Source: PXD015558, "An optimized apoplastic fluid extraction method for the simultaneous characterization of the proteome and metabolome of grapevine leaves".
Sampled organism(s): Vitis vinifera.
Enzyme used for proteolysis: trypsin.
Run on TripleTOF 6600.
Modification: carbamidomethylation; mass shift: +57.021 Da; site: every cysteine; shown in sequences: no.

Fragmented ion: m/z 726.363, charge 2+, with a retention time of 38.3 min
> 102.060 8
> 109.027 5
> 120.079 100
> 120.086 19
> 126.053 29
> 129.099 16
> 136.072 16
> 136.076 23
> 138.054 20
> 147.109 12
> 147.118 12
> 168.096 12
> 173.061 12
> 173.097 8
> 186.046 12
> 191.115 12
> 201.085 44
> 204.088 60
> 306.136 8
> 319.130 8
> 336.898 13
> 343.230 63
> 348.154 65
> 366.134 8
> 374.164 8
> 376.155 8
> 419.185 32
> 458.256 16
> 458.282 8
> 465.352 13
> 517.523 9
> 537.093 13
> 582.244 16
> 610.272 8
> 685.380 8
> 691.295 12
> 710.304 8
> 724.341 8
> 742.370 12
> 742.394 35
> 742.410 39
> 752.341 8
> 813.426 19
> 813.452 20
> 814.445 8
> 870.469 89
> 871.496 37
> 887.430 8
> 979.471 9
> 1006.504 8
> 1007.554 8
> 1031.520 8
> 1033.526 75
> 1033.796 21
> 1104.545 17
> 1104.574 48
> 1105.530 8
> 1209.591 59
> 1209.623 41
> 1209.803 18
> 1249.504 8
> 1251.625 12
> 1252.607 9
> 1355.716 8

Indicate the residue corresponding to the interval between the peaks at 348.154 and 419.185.
The interval measures 71.031 and matches alanine (A), residue mass 71.037.

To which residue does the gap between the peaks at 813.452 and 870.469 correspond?
For a gap of 57.017, the match is glycine (G), with residue mass 57.021.

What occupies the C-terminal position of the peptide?
K, lysine.

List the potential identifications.
AEFAYGAGNIDPVK
Est. probability: 99%
Other possibilities: nothing close

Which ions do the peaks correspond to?
120.08 [F immonium] | 129.10 [y1-H2O] | 136.08 [Y immonium] | 147.11 [y1] | 173.10 [a2] | 201.09 [b2] | 343.23 [y3] | 348.15 [b3] | 419.19 [b4] | 458.26 [y4] | 582.24 [b5] | 685.38 [y6] | 710.30 [b7] | 742.41 [y7] | 813.45 [y8] | 814.45 [y8 isotope] | 870.47 [y9] | 1033.53 [y10] | 1104.57 [y11] | 1251.63 [y12] | 1252.61 [y12 isotope]

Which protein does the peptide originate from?
Cucumisin (VIT_13s0019g02490, F6HNS9), residues 576 to 589 (other genes whose proteins hold it: 1).

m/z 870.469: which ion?
The peak at m/z 870.469 is y9: the last 9 residues (GAGNIDPVK), charge 1+.

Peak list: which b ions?
b2, b3, b4, b5 and b7.

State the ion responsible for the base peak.
The annotation at m/z 120.079 is F immonium, which stands for the immonium ion of phenylalanine.